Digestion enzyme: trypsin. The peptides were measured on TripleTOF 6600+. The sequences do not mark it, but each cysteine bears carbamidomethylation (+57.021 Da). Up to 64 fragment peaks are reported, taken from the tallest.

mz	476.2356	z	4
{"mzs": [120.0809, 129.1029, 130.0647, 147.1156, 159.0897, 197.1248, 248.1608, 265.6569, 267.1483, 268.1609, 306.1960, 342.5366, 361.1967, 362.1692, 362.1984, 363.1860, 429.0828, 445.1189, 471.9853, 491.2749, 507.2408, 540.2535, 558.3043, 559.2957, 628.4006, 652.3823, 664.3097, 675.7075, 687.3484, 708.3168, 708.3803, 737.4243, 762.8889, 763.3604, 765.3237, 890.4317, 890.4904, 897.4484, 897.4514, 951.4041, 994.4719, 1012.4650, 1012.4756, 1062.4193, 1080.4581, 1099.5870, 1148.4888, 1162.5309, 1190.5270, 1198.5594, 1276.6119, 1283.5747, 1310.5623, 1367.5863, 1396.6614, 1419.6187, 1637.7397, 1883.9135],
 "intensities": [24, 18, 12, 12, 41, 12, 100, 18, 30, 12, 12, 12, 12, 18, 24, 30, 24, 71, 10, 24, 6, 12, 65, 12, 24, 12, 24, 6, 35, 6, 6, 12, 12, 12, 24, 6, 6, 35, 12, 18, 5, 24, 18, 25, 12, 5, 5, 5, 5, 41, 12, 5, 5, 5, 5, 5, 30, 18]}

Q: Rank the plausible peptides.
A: QLHPVEWDCFVKDTK
Assignment confidence: 99%

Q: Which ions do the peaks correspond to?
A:
* 120.08 = imm F
* 129.10 = y1-H2O+
* 147.12 = y1+
* 159.09 = imm W
* 248.16 = y2+
* 361.20 = b3-H2O+
* 363.19 = y3+
* 471.99 = precursor-NH3++++
* 491.27 = y4+
* 558.30 = b5-NH3+
* 664.31 = y10++
* 687.35 = b6-NH3+
* 737.42 = y6+
* 897.45 = y7+
* 994.47 = y8-H2O+
* 1012.48 = y8+
* 1148.49 = b9-NH3+
* 1198.56 = y9+
* 1310.56 = y10-NH3+
* 1637.74 = b13-NH3+